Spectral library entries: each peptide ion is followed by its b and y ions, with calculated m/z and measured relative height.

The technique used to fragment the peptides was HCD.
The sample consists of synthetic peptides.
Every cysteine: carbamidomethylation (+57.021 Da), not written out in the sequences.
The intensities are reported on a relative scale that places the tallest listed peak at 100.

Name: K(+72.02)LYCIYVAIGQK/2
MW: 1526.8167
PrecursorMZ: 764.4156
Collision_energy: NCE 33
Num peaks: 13
147.113 19 y1
275.171 9 y2
314.207 100 b2
332.193 91 y3
445.277 68 y4
446.269 9 y8^2+
477.271 78 b3
516.314 94 y5
615.382 42 y6
778.446 91 y7
891.530 60 y8
1012.517 3 b7
1253.660 3 b10

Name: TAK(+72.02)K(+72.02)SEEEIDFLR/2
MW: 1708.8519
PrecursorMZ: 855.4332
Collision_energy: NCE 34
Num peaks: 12
173.092 10 b2
175.119 100 y1
288.203 25 y2
373.208 49 b3
435.271 40 y3
550.298 16 y4
663.382 13 y5
792.425 8 y6
921.468 23 y7
1050.510 16 y8
1137.542 93 y9
1337.658 44 y10

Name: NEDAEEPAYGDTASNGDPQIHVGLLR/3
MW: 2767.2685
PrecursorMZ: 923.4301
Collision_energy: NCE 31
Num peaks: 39
175.119 25 y1
244.093 57 b2
288.203 4 y2
359.120 26 b3
401.287 10 y3
404.264 3 y7^2+
430.157 20 b4
458.309 22 y4
516.819 18 y9^2+
557.377 16 y5
559.199 23 b5
659.865 7 y12^2+
688.242 11 b6
694.436 35 y6
703.381 3 y13^2+
789.423 7 y15^2+
807.520 4 y7
846.937 1 y16^2+
875.448 11 y17^2+
956.979 16 y18^2+
992.498 1 y19^2+
1019.395 4 b9
1032.631 100 y9
1041.024 47 y20^2+
1076.417 1 b10
1105.545 4 y21^2+
1147.658 1 y10
1170.067 4 y22^2+
1204.680 9 y11
1263.099 1 y24^2+
1297.586 1 b25^2+
1318.723 1 y12
1363.528 1 b13
1405.755 13 y13
1476.792 5 y14
1577.839 2 y15
1692.866 1 y16
1749.888 1 y17
1912.951 4 y18

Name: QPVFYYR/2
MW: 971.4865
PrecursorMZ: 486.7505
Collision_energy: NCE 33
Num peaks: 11
175.119 46 y1
226.119 2 b2
324.661 2 y4^2+
325.187 2 b3
338.182 39 y2
422.721 2 y6^2+
501.246 74 y3
648.314 97 y4
747.382 100 y5
798.382 3 b6
844.435 8 y6

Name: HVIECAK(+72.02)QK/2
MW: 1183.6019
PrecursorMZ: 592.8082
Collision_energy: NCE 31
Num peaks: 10
147.113 14 y1
237.135 100 b2
240.134 3 b4^2+
275.171 8 y2
320.150 1 b5^2+
350.219 22 b3
353.681 1 y5^2+
475.287 9 y3
479.261 15 b4
546.325 6 y4